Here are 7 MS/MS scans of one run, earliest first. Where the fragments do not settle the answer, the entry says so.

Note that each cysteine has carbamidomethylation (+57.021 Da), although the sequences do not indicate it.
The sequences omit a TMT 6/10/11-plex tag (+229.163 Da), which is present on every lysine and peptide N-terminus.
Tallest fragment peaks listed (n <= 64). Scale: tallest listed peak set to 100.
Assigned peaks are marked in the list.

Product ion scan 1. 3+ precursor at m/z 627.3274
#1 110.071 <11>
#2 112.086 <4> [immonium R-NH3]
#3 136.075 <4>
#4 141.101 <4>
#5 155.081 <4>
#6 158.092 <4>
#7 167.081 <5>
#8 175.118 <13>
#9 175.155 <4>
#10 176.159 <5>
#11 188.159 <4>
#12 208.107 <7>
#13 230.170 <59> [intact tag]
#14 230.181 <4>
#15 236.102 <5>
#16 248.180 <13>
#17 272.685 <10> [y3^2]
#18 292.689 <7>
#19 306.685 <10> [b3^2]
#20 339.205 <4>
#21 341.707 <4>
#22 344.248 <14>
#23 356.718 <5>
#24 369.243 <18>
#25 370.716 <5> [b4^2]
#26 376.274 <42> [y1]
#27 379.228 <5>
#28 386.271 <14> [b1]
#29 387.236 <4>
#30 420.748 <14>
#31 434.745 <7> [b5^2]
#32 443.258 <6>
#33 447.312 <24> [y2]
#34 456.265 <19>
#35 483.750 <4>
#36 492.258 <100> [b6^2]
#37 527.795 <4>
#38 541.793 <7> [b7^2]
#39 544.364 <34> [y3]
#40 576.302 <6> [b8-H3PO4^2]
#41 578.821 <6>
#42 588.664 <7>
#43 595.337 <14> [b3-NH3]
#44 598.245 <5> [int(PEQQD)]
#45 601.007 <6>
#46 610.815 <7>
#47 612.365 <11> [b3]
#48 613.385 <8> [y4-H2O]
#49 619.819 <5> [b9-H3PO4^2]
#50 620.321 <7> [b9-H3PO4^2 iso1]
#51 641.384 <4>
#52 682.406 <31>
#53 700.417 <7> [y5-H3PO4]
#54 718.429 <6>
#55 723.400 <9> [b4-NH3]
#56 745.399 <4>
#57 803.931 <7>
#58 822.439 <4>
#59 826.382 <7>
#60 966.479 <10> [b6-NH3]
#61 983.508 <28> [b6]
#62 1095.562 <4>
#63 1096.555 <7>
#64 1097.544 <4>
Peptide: RPEQQDVS(+79.97)SPAK
Certainty: low
Lower-ranked matches: RPEQQDVSS(+79.97)PAK (low)
These differ only in where the modification sits.

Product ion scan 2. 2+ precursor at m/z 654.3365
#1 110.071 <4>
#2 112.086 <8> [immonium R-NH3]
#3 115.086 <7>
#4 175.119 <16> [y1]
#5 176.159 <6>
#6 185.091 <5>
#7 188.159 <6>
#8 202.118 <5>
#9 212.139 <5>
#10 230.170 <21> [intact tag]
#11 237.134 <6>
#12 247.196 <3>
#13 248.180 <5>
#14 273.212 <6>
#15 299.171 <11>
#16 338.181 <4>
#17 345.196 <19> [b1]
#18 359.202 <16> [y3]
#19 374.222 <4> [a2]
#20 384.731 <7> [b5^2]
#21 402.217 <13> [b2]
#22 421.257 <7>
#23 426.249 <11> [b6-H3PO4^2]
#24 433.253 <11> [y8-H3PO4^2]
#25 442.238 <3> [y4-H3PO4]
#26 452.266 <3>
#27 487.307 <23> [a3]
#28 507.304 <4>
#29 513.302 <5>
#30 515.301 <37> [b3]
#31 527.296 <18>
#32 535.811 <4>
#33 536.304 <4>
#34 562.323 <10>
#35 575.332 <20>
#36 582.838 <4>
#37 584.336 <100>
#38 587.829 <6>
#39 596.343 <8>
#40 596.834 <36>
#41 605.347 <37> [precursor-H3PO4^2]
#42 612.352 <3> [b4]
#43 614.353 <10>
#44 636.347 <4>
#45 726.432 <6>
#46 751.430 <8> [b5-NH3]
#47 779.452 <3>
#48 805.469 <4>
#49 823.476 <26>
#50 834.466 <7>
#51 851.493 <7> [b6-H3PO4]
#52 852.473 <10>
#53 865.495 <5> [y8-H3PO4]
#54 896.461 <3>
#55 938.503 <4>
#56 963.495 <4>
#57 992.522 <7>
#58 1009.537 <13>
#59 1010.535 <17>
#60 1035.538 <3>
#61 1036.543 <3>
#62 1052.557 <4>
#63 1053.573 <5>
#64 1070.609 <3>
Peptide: DGLPRT(+79.97)PSR
Certainty: very high

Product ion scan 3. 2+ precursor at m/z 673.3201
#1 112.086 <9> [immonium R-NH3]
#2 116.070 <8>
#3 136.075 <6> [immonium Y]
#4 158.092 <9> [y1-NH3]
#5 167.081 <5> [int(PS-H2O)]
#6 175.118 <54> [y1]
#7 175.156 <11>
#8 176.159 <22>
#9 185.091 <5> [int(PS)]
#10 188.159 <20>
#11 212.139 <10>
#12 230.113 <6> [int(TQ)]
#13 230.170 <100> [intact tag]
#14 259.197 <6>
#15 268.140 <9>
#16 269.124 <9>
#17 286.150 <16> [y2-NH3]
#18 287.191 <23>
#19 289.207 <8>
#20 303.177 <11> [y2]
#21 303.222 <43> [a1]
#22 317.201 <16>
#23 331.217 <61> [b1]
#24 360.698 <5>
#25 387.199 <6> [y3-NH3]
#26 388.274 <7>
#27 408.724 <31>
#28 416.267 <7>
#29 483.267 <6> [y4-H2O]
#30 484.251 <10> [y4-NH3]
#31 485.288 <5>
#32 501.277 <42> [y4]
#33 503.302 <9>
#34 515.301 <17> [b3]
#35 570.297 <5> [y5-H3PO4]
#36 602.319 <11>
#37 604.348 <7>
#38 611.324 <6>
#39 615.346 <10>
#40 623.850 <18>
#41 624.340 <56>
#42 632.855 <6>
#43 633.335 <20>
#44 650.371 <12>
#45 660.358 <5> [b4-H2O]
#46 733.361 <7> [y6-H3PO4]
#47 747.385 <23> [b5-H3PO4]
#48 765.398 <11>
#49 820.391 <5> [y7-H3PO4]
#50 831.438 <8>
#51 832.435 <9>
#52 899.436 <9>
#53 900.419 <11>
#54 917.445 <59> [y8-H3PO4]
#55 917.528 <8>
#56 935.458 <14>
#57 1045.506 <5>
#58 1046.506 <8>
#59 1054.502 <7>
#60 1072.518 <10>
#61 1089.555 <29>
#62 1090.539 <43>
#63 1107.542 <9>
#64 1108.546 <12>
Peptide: TPSYS(+79.97)PTQR
Certainty: very high

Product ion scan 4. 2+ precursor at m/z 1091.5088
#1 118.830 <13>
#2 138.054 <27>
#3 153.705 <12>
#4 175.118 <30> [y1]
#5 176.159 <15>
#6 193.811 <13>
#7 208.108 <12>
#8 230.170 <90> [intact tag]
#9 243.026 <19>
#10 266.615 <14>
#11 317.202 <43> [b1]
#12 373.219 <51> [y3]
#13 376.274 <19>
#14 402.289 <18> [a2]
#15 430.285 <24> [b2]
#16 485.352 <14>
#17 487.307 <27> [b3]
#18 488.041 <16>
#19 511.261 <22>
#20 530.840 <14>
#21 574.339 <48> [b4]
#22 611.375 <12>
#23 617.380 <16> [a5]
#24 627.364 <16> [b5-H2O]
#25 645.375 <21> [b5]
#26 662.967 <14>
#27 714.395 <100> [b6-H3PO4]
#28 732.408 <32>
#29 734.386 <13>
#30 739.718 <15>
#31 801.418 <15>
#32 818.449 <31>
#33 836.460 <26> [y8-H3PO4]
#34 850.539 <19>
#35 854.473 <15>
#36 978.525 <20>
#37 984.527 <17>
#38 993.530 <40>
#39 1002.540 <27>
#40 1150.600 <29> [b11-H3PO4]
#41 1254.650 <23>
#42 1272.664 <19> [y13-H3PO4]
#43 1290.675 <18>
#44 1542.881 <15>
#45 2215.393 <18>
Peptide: SLGSAS(+79.97)PGPGQPPLSS(+79.97)PTR
Certainty: high
Lower-ranked matches: SLGSAS(+79.97)PGPGQPPLS(+79.97)SPTR (very low)
These differ only in where the modification sits.

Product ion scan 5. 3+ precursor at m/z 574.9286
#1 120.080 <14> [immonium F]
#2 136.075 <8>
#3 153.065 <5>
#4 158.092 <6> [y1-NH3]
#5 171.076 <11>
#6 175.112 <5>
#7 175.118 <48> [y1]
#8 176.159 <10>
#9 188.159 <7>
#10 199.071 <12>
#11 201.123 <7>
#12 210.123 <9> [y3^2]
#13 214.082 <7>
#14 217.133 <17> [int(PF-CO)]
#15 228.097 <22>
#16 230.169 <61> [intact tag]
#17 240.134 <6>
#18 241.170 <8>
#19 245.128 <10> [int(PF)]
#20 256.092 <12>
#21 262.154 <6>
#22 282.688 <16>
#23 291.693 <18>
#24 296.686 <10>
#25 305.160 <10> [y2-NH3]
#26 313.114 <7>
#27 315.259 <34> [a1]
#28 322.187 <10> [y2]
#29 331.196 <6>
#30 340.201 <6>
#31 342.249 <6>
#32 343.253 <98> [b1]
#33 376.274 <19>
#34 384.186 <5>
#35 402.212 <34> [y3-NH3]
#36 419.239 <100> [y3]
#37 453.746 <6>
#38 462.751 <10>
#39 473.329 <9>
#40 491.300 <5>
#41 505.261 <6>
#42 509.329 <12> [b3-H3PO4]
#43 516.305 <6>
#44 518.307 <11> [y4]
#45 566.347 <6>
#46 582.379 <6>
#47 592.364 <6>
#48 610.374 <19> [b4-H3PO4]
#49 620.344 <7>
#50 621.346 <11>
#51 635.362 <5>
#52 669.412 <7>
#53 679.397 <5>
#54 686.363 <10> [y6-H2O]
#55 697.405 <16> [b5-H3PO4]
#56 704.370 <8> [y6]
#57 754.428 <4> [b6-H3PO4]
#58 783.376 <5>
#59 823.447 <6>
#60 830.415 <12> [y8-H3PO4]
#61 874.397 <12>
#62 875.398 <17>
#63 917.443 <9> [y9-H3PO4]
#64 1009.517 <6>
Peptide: LPS(+79.97)TSGS(+79.97)EGVPFR
Certainty: moderate
Lower-ranked matches: LPST(+79.97)SGS(+79.97)EGVPFR (very low)
These differ only in where the modification sits.

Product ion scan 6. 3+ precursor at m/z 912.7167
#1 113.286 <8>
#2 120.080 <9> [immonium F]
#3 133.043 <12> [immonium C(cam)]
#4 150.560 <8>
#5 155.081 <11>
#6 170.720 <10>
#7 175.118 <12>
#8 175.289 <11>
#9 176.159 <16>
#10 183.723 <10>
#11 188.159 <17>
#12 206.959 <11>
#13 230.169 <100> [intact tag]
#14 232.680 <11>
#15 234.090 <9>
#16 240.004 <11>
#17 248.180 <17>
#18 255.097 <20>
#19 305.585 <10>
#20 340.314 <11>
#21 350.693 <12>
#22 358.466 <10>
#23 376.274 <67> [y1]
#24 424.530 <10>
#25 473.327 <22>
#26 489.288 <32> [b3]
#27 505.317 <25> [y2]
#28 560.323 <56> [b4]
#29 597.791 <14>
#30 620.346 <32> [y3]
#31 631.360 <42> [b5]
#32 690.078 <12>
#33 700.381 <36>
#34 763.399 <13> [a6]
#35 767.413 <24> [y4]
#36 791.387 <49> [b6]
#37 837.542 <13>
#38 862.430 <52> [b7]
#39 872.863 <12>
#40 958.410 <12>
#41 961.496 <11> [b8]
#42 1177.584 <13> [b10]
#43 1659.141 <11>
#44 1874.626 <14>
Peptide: TSAAACAVTDLS(+79.97)DDS(+79.97)DFDEK
Certainty: moderate
Lower-ranked matches: TSAAACAVT(+79.97)DLS(+79.97)DDSDFDEK (very low); TSAAACAVT(+79.97)DLSDDS(+79.97)DFDEK (very low)
These differ only in where the modification sits.

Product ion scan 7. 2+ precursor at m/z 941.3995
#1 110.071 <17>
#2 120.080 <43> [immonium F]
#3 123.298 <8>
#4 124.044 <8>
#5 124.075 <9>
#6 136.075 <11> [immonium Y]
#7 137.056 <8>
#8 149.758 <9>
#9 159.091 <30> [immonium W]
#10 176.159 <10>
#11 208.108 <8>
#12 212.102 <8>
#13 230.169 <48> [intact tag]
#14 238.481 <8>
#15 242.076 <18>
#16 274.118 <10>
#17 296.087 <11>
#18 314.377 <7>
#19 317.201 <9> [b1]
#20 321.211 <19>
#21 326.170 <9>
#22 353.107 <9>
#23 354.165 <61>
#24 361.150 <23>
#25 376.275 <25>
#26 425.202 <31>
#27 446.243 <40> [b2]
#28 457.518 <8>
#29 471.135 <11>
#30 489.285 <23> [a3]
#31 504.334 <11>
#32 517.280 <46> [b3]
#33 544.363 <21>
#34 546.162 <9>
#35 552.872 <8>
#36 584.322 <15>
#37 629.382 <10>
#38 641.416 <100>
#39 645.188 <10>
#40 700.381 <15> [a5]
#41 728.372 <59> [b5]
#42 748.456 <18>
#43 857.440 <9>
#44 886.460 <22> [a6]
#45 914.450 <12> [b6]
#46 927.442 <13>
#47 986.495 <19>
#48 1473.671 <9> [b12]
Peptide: SEAPNWATQDSGFY(+79.97)
Certainty: high

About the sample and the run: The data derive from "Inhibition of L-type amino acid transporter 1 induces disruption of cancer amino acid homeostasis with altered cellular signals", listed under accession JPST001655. The sample is from Homo sapiens. Conditions of this sample: material: biliary tract cancer cells; strain: KKU-055; time: 30 min; extract: Fe(III)-IMAC phosphopeptide enrichment. enzyme=trypsin. Data were collected on Q Exactive.